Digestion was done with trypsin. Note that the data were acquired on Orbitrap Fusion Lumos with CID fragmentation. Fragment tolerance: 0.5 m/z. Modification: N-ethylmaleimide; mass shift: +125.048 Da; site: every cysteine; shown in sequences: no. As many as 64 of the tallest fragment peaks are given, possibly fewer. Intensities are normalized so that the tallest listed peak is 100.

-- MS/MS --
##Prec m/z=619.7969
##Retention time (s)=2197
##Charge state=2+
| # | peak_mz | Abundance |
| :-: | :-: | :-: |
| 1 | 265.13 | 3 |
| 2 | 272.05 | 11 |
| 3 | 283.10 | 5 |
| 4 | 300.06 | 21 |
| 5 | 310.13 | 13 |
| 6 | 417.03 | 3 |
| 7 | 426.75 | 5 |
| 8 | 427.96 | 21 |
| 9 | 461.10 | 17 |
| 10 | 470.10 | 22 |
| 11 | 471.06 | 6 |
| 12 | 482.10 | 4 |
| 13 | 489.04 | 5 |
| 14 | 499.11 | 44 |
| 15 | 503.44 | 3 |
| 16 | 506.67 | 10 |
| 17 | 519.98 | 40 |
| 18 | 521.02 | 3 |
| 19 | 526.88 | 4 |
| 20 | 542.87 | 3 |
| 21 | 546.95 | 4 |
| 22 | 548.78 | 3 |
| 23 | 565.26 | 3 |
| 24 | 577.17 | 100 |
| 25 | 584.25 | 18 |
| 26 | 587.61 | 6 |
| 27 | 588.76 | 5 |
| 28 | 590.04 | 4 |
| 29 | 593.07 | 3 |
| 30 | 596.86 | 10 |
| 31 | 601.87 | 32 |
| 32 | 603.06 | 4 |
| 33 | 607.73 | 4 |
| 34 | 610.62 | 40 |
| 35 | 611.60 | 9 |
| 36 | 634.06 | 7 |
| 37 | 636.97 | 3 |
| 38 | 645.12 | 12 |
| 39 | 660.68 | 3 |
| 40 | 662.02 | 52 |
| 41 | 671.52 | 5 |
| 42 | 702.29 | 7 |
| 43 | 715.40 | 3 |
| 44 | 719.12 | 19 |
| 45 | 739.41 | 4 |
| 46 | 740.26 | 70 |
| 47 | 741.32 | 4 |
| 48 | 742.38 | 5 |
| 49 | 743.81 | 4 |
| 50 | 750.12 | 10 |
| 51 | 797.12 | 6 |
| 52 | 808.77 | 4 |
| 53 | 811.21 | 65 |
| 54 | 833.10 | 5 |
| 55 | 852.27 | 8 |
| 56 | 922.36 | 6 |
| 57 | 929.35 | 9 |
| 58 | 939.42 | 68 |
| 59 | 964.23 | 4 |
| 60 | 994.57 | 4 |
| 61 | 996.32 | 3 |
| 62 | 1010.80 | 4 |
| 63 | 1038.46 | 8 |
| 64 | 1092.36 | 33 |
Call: ACQAYGPLYK
P(correct): 99%
Modified residues: only the fixed ones
Calculated mass: 1237.5801 Da
Precursor mass error: -0.7 ppm
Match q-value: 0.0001
Residues the ladder does not order: P7-L8
Explained peaks:
- y5, 577.17
- y6, 740.26
- y8, 939.42
- y7, 811.21
- b5, 662.02
- b4, 499.11
- y4, 519.98
- parent-H2O^2, 610.62
- b9, 1092.36
- y8^2, 470.10
- b3, 427.96
- b2, 300.06
- b6, 719.12
- y9^2, 584.25
- y2, 310.13
- b5-NH3, 645.12
- a2, 272.05
- b8, 929.35
- y8-NH3, 922.36
- b4-NH3, 482.10
- y6 M+1, 741.32
- y4 M+1, 521.02